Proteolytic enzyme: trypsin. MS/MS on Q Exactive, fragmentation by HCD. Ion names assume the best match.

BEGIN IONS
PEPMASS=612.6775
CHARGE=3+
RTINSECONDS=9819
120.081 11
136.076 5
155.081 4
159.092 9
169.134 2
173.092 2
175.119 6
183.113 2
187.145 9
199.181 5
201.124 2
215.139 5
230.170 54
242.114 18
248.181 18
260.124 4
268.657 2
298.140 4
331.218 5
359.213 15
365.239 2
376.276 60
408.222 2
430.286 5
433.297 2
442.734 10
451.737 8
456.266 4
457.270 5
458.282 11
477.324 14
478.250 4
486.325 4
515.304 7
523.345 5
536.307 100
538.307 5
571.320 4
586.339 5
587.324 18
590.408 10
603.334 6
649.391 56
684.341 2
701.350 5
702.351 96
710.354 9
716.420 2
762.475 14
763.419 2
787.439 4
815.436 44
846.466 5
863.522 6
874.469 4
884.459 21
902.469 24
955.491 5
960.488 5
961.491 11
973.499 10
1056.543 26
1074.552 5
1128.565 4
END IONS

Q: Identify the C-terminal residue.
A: K, that is, lysine.

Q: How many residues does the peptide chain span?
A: 12 residues in total.

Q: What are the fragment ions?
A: 376.276 y1 +K(tmt) | 536.307 y2 +C(cam) | 268.657 y2^2+ | 649.391 y3 +L | 762.475 y4 +L | 863.522 y5 +T | 359.213 b1 +(tmt)-E | 458.282 b2 +V | 587.324 b3 +E | 702.351 b4 +D | 815.436 b5 +L | 902.469 b6 +S | 973.499 b7 +A | 1074.552 b8 +T | 684.341 b4-H2O | 884.459 b6-H2O | 955.491 b7-H2O | 1056.543 b8-H2O | 331.218 a1 | 430.286 a2 | 787.439 a5 | 874.469 a6 | 155.081 internal AT-H2O | 173.092 internal AT | 183.113 internal LS-H2O | 187.145 internal TL-CO | 201.124 internal LS | 215.139 internal TL | 242.114 internal SAT-H2O | 260.124 internal SAT | 230.170 tag ion

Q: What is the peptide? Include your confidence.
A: (tmt)-EVEDLSATLLC(cam)K(tmt)
Estimated probability: 99%

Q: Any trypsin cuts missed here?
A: No, none.

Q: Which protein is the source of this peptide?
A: Myomegalin (PDE4DIP, Q5VU43), residues 593 to 604.

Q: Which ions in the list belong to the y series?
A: y1, y2, y3, y4 and y5.